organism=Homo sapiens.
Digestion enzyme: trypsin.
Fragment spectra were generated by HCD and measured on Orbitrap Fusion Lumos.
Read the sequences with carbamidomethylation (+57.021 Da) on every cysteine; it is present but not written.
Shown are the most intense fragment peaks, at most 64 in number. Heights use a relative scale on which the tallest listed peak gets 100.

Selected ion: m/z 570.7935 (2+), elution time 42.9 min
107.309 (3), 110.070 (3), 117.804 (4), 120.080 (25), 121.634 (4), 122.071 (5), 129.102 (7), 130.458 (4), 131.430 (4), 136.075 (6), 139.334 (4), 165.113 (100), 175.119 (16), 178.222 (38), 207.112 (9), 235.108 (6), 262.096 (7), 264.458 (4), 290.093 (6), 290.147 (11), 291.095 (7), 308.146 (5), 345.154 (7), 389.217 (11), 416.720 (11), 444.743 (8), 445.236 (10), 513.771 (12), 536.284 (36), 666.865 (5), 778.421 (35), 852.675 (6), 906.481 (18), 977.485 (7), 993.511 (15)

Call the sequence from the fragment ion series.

Precursor: m/z 570.7935; charge: 2+; neutral mass: 1139.572 Da.

y ladder as read from the C-terminus, with water plus a proton (19.018) as the base:
y1 175.119: +156.101 = R
y2 290.147: +115.028 = D
y3 389.217: +99.070 = V
y4 536.284: +147.067 = F
y ion 778.421: +242.137 = tentatively E + L/I, or K + N, order unknown
y ion 906.481: +128.060 = Q
y ion 993.511: +87.030 = S
Delta mass, final y ion to intact peptide (MH+): 147.07 = F

What the steps support is FSQ<gap 242.137>FVDR; they leave the rest open.

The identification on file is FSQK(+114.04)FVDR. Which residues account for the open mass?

242.137 Da is K(+114.04), whose residues add up to 242.138.
The peptide's calculated mass is 1139.572 Da.

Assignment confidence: 0.99
Assignments: 120.080: Imm-F, 175.119: y1, 207.112: a2, 235.108: b2, 290.147: y2, 345.154: b3-H2O, 389.217: y3, 444.743: y6-H2O++, 536.284: y4, 778.421: y5, 906.481: y6, 993.511: y7